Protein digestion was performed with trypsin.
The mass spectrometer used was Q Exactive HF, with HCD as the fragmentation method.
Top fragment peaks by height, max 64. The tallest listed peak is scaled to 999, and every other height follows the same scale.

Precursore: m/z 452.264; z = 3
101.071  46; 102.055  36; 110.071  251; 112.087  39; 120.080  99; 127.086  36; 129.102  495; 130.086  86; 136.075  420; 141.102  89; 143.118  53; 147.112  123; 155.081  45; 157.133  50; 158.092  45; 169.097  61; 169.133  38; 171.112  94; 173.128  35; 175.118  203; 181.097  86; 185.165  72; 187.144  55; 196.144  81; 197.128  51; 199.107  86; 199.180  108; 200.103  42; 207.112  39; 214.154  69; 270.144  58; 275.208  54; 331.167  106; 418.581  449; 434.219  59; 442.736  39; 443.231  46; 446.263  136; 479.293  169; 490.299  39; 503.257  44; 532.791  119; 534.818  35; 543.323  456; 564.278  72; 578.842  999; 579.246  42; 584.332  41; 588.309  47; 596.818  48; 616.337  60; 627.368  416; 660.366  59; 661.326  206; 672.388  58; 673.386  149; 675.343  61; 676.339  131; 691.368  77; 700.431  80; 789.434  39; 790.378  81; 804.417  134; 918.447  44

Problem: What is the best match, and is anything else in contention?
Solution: TPAQTRPITITR (prob. 99%)

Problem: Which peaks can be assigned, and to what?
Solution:
578.842,y10²⁺
543.323,y9²⁺
418.581,y11³⁺
627.368,y11²⁺
175.118,y1
479.293,y8²⁺
446.263,prec-H2O³⁺
171.112,a2
199.107,b2
181.097,b2-H2O
700.431,y6
270.144,b3
101.071,imm. Q
158.092,y1-NH3
490.299,y4
112.087,imm. R-NH3